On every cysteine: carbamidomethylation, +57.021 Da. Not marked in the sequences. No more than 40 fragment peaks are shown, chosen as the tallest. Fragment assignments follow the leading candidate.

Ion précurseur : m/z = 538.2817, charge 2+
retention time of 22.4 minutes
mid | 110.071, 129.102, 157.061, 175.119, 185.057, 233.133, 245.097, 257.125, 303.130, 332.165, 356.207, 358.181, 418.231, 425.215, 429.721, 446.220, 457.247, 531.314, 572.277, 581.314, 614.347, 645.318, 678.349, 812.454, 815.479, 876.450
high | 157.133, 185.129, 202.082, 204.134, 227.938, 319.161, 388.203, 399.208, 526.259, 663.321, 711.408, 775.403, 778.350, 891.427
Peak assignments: y(1) +R = 175.119, y(3) +YS = 425.215, y(4) +T = 526.259, y(5) +H = 663.321, y(5)^2 = 332.165, y(6) +D = 778.350, y(7) +L = 891.427, y(7)^2 = 446.220, b(2) +AI = 185.129, a(2) = 157.133, imm(H) = 110.071
Shortlist: {"AILDHTYSR": "confident"}
Modified residues: none; Mass error: +2.8 ppm; Explained intensity: 30%; Cleavages seen: 6 of 8; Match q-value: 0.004; Source protein: Actin-like protein 6B (ACTL6B, G5BBZ7); Position in protein: 98-106; Neutral mass: 1074.549 Da; Stretches of unproven order: A1-I2, Y7-S8
Likely interfering peptide: SNTPM[Oxidation]LVDGK [z=2] - b(2) = 202.082, y(2) = 204.134, b(3) = 303.130, y(3) = 319.161, y(4) = 418.231, y(5) = 531.314, y(6) = 678.349, y(7) = 775.403, y(8) = 876.450

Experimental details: Species listed for the study: Mus musculus and Heterocephalus glaber. Recorded for this sample: extract: in-gel tryptic digest. Digestion was done with trypsin. Fragmentation was carried out by HCD, with Orbitrap Exploris 480 as the instrument.